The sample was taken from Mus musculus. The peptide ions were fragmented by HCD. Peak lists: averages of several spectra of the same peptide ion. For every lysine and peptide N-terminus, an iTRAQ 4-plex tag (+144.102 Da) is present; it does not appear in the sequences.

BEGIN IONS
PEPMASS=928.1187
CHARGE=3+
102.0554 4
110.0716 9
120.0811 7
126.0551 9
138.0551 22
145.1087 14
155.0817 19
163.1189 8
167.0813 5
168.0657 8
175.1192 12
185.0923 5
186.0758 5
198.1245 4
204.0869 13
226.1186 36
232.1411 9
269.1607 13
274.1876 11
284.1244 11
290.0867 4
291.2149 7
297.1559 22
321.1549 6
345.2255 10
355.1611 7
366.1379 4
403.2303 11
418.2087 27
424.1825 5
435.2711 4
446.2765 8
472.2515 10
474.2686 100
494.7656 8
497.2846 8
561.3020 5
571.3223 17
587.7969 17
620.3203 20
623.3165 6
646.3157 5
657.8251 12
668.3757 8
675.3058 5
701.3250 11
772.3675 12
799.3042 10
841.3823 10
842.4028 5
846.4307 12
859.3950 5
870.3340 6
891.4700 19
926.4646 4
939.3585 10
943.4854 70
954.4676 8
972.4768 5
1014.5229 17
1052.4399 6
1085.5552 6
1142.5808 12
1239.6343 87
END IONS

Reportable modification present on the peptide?
Yes. Present: phosphorylation on S8.

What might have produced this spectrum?
SLEPPPGS[+79.9663]PGEASLPGAAPSLQDEVR (secure)

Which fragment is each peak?
* 102.0554 = E immonium
* 145.1087 = intact tag
* 155.0817 = int. PG
* 167.0813 = int. PS-H2O
* 175.1192 = y1+
* 185.0923 = int. PS
* 226.1186 = int. PGA
* 232.1411 = b1+
* 274.1876 = y2+
* 284.1244 = int. PGE
* 297.1559 = int. PGAA
* 345.2255 = b2+
* 355.1611 = int. PGEA
* 403.2303 = y3+
* 446.2765 = a3+
* 474.2686 = b3+
* 571.3223 = b4+
* 620.3203 = y12++
* 646.3157 = y5+
* 668.3757 = b5+
* 846.4307 = y7+
* 891.4700 = b8-H3PO4+
* 926.4646 = y8-NH3+
* 943.4854 = y8+
* 1014.5229 = y9+
* 1085.5552 = y10+
* 1142.5808 = y11+
* 1239.6343 = y12+